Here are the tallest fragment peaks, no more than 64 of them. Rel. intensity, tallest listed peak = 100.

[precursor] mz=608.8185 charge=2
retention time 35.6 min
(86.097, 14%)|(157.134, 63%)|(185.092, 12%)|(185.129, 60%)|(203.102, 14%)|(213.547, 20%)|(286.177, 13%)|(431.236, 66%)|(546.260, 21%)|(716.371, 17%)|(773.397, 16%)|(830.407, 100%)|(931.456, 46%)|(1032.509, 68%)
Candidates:
* AITTGGGLDGAAGR (prob. 99%)
Modifications: none
Formula: C49H85N17O19
Calculated monoisotopic mass: 1215.6208 Da
Cleavages seen: 7 of 13
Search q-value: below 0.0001
Measured neutral mass: 1215.622 Da
Order taken from the database: A1-I2, G7-L8, G10-R14
Peak annotations: 431.236 y(5) | 546.260 y(6) | 716.371 y(8) | 773.397 y(9) | 830.407 y(10) | 931.456 y(11) | 1032.509 y(12) | 185.129 b(2) | 286.177 b(3) | 157.134 a(2) | 185.092 int TT-H2O | 203.102 int TT | 86.097 imm(L/I)

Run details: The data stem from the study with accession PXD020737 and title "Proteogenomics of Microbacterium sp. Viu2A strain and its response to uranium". The material is from Microbacterium sp. Sample details: strain: Viu2A. Peptides were produced with trypsin as the protease. Spectrometer: Q Exactive HF.